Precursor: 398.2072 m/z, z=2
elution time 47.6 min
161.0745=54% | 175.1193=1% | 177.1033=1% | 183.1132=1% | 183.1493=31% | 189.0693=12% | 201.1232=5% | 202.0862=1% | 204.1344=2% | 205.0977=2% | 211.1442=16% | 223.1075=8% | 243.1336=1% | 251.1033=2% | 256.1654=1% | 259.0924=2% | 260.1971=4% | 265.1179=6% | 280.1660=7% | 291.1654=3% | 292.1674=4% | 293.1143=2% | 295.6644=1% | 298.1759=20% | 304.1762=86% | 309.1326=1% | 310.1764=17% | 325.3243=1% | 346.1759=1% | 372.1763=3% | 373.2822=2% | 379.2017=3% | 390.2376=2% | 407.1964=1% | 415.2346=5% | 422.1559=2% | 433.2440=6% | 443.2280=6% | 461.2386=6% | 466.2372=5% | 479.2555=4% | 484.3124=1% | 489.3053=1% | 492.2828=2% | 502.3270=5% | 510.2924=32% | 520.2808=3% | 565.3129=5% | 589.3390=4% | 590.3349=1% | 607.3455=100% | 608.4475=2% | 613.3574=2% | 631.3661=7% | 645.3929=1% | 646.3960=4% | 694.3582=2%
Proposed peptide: GMPISYK
Confidence: 0.70
Alternatives: anything else - 0.30
Labelled peaks: y5 = 607.35, y5^2+ = 304.18, a2 = 161.07, y4 = 510.29, int(PI-CO) = 183.15, int(PIS) = 298.18, y2 = 310.18, int(PI) = 211.14, b2 = 189.07, int(SY-CO) = 223.11, int(PIS-H2O) = 280.17, int(PISY) = 461.24, int(IS) = 201.12, y2-H2O = 292.17, y5-H2O = 589.34, y3-H2O = 379.20, int(SY) = 251.10, y4-H2O = 492.28, int(IS-H2O) = 183.11, y5-NH3^2+ = 295.66
Probably co-isolated: FGVVVSGK, 2+, precursor 396.73. Ions: y2 = 204.13, b2 = 205.10, y3 = 291.17, y4 = 390.24, y5 = 489.31, y7 = 645.39

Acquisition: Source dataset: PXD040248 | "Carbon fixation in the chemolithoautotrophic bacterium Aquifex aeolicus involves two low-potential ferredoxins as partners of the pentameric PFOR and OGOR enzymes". Derived from Aquifex aeolicus. Sample details: strain: VF5; material: cells; medium: SME mineral medium with thiosulfate under H2/CO2; time: late exponential phase; extract: total protein extract (5% SDS), S-Trap digestion. For digestion, trypsin was used. Spectra were recorded on Q Exactive using HCD fragmentation.